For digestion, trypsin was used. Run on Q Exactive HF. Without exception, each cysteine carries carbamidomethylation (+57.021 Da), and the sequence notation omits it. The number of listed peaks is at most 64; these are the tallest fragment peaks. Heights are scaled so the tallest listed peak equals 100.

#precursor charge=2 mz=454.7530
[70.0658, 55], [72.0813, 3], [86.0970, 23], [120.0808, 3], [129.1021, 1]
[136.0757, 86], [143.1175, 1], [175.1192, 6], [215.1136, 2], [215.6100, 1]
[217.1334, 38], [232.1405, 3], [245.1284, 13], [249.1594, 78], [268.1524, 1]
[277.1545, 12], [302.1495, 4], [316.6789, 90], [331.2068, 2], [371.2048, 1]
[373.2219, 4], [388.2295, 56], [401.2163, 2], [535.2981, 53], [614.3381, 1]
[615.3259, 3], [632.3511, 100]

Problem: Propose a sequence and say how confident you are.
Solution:
* YLPFGVGR | 0.99

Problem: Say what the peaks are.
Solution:
immonium P: 70.0658
immonium V: 72.0813
immonium L/I: 86.0970
immonium F: 120.0808
immonium Y: 136.0757
y1: 175.1192
y2-NH3: 215.1136
internal PF-CO: 217.1334
y2: 232.1405
internal PF: 245.1284
a2: 249.1594
y5++: 268.1524
b2: 277.1545
internal PFG: 302.1495
y6++: 316.6789
y3: 331.2068
y4-NH3: 371.2048
y7++: 373.2219
y4: 388.2295
internal PFGV: 401.2163
y5: 535.2981
y6-NH3: 615.3259
y6: 632.3511

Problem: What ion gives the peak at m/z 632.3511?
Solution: At m/z 632.3511 the ion is y6, which denotes the last 6 residues (PFGVGR), charge 1+.

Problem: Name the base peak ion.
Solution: The ion at m/z 632.3511 is y6, corresponding to the last 6 residues (PFGVGR), charge 1+.

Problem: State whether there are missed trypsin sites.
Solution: Zero.

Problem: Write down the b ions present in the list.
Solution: b2.